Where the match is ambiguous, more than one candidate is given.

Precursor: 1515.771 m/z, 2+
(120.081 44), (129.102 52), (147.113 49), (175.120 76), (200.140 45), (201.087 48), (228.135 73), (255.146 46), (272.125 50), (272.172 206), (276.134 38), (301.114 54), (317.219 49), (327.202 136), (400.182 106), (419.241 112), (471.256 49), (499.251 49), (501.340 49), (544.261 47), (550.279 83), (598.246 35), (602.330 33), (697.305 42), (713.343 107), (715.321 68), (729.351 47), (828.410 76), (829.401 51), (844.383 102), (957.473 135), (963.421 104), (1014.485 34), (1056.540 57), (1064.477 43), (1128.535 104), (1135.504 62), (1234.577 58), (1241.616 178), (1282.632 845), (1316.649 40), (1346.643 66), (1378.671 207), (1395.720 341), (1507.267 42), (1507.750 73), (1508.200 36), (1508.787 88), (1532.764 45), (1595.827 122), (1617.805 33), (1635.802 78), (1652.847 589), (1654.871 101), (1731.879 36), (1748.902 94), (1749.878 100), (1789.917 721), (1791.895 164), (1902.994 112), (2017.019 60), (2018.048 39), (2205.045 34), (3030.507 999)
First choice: VGQDVSEIWNIHGSILPEVLMYMFPR (confidence 99%)
Formula: C139H212N34O38S2
Calculated monoisotopic mass: 3029.5143 Da
Matched intensity: 80%
Bonds covered: 20 of 25
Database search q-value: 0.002
From protein: SPbeta prophage-derived stress response protein SCP1 (yorD, P68575)
Species: Bacillus subtilis
Precursor neutral mass: 3029.527 Da
Annotation:
120.08 → Imm-F
129.10 → a2
175.12 → y1
200.14 → NI-CO internal
228.14 → NI internal
255.15 → y2-NH3
272.17 → y2
301.11 → GQD internal
400.18 → b4
419.24 → y3
471.26 → a5
499.25 → b5
550.28 → y4
697.31 → b7-H2O
713.34 → y5
715.32 → b7
828.41 → b8
844.38 → y6
957.47 → y7
1014.49 → b9
1056.54 → y8
1128.54 → b10
1241.62 → b11
1282.63 → y10
1378.67 → b12
1395.72 → y11
1507.27 → precursor-NH3 2+
1508.79 → y12
1595.83 → y13
1617.81 → b15-H2O
1635.80 → b15
1652.85 → y14
1731.88 → b16-NH3
1748.90 → b16
1789.92 → y15
1902.99 → y16
2017.02 → y17
3030.51 → precursor

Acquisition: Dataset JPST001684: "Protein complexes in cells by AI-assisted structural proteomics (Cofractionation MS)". In terms of species, the sample is from Bacillus subtilis subsp. subtilis str. 168. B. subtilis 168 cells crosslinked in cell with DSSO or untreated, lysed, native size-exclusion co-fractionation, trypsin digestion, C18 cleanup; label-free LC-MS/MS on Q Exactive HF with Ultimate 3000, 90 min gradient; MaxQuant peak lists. Experimental condition: strain: 168. The protein sample was treated with trypsin for digestion.